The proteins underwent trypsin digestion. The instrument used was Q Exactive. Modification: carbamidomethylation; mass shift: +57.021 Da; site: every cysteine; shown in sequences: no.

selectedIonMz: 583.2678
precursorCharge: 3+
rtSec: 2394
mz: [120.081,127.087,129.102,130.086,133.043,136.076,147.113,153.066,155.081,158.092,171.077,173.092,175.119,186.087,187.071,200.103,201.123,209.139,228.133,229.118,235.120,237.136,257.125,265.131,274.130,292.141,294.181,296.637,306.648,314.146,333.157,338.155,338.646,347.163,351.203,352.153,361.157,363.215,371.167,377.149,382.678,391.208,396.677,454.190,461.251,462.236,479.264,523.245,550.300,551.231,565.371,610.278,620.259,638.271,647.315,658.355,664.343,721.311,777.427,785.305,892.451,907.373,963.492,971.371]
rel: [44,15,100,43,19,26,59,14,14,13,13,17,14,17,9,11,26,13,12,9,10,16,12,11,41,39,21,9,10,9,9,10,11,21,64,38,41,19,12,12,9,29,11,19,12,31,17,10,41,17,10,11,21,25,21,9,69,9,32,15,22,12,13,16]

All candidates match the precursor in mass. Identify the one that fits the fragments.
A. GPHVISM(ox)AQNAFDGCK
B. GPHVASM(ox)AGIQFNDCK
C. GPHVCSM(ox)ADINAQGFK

Choose C, GPHVCSM(ox)ADINAQGFK.

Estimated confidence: 0.99
Assigned peaks:
- y1, 147.113
- y2, 294.181
- y3, 351.203
- y4, 479.264
- y5, 550.300
- y6, 664.343
- y7, 777.427
- y8, 892.451
- y9, 963.492
- b2, 155.081
- b3, 292.141
- b4, 391.208
- b6, 638.271
- b7, 785.305
- b9, 971.371
- y1-H2O, 129.102
- y1-NH3, 130.086
- y4-H2O, 461.251
- y4-NH3, 462.236
- y6-NH3, 647.315
- b3-H2O, 274.130
- b6-H2O, 620.259
- b7-CH4SO, 721.311
- b9-CH4SO, 907.373
- a2, 127.087
- a4, 363.215
- a6, 610.278
- int NA-CO, 158.092
- int NA, 186.087
- int AD, 187.071
- int AQ, 200.103
- int DI-CO, 201.123
- int HV-CO, 209.139
- int IN, 228.133
- int DI, 229.118
- int PH, 235.120
- int HV, 237.136
- int AQG, 257.125
- int NAQ, 314.146
- int QGF, 333.157
- int NAQG, 371.167
- Imm-F, 120.081
- Imm-C(cam), 133.043